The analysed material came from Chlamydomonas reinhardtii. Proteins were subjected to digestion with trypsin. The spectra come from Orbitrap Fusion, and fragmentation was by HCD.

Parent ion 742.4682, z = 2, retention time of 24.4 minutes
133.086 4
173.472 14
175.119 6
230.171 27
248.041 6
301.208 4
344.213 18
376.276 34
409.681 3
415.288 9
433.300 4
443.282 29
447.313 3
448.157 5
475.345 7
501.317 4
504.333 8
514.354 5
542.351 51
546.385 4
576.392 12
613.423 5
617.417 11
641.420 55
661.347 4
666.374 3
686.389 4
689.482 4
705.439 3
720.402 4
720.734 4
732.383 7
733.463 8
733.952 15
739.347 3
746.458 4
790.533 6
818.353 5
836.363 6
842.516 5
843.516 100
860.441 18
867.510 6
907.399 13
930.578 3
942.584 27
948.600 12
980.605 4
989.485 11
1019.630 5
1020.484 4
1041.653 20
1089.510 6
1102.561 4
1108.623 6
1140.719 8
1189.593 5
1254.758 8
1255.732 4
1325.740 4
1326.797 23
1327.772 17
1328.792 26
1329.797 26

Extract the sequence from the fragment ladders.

With m/z 742.4682 and charge 2+, the precursor has a neutral mass of 1482.922 Da.

The y ladder begins at 19.018 (water plus a proton) and is read from the C-terminus:
y1 376.276: +357.258 = K(+229.16)
y2 504.333: +128.057 = Q
y3 617.417: +113.084 = L/I
y4 746.458: +129.041 = E
y5 843.516: +97.058 = P
y6 942.584: +99.068 = V
y7 1041.653: +99.069 = V
y8 1140.719: +99.066 = V
Taking the last y ion from MH+ leaves 343.21 = N with the terminal +229.16

b ladder (N-terminus first), start = proton (1.007):
b1 344.213: +343.206 = N with the terminal +229.16
b2 443.282: +99.069 = V
b3 542.351: +99.069 = V
b4 641.420: +99.069 = V
b6 867.510: +226.090 = a gap that fits E + P (order open)
b7 980.605: +113.095 = L/I
Spacing between the final b ion and MH+ minus water: 485.31 = a gap that fits K(+229.16) + Q (order open)

The matching peptide is [TMT6plex]-NVVVPELQK[TMT6plex]; 1482.918 Da is its calculated mass. Telling L from I takes more than these masses.

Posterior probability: 99%
Ion assignments: [(843.516, "y(5)"), (641.420, "b(4)"), (542.351, "b(3)"), (376.276, "y(1)"), (443.282, "b(2)"), (942.584, "y(6)"), (230.171, "intact tag"), (1041.653, "y(7)"), (344.213, "b(1)"), (733.952, "p-NH3++"), (617.417, "y(3)"), (415.288, "a(2)"), (504.333, "y(2)"), (1140.719, "y(8)"), (733.463, "p-H2O++"), (867.510, "b(6)"), (613.423, "a(4)"), (514.354, "a(3)"), (746.458, "y(4)"), (980.605, "b(7)")]